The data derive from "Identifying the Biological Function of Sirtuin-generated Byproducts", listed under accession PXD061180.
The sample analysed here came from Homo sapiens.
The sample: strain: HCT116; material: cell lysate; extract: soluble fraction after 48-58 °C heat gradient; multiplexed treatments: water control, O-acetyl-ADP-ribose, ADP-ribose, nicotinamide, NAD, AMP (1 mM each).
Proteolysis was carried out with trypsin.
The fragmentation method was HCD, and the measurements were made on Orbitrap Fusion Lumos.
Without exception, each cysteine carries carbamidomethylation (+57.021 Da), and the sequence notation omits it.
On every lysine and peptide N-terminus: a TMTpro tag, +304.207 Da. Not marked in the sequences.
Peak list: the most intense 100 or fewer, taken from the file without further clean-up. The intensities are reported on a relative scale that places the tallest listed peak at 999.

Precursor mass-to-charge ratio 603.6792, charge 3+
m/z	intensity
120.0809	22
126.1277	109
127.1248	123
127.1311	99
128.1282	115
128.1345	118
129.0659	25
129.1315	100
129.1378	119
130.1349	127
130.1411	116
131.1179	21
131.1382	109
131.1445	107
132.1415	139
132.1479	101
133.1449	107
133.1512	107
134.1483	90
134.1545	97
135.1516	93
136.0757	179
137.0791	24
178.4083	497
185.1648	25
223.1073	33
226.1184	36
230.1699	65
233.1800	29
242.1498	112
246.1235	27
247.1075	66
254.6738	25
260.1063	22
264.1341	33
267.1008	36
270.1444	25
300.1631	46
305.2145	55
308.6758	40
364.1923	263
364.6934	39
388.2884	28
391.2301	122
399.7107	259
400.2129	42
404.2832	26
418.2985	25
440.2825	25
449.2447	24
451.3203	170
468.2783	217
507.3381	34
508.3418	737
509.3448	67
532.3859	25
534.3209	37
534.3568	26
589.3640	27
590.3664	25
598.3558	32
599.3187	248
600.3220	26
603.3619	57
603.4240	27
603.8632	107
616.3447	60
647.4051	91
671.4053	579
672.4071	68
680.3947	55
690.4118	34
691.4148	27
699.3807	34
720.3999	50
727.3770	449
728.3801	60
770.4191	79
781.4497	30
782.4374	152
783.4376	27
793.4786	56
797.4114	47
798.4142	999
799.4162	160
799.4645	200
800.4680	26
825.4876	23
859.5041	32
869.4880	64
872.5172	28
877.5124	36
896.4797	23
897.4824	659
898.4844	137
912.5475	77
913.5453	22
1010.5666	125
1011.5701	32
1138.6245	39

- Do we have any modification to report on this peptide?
  None.

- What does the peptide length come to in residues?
  10 residues long.

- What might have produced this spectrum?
  YMQAVIQYGK [0.99]

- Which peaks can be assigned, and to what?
  451.3203 → y1
508.3418 → y2
254.6738 → y2++
671.4053 → y3
799.4645 → y4
912.5475 → y5
468.2783 → b1
599.3187 → b2
727.3770 → b3
798.4142 → b4
897.4824 → b5
1010.5666 → b6
1138.6245 → b7
781.4497 → y4-H2O
782.4374 → y4-NH3
440.2825 → a1
699.3807 → a3
770.4191 → a4
869.4880 → a5
242.1498 → internal-IQ
260.1063 → internal-MQ
136.0757 → Y immonium
305.2145 → intact tag
126.1277 → reporter
127.1248 → reporter
127.1311 → reporter
128.1282 → reporter
128.1345 → reporter
129.1315 → reporter
129.1378 → reporter
130.1349 → reporter
130.1411 → reporter
131.1382 → reporter
131.1445 → reporter
132.1415 → reporter
132.1479 → reporter
133.1449 → reporter
133.1512 → reporter
134.1483 → reporter
134.1545 → reporter
135.1516 → reporter
137.0791 → Y immonium iso1
509.3448 → y2 iso1
600.3220 → b2 iso1
672.4071 → y3 iso1
728.3801 → b3 iso1
783.4376 → y4-NH3 iso1
799.4162 → b4 iso1
800.4680 → y4 iso1
898.4844 → b5 iso1
913.5453 → y5 iso1
1011.5701 → b6 iso1

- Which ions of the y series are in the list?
  y1, y2, y3, y4 and y5.

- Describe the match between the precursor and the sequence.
  Referenced to the computed m/z of 603.6790, the error is +0.3 ppm.

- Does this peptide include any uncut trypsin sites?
  Missed cleavages: none.

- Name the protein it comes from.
  Peptidyl-prolyl cis-trans isomerase FKBP5 (FKBP5, Q13451), residues 284 to 293.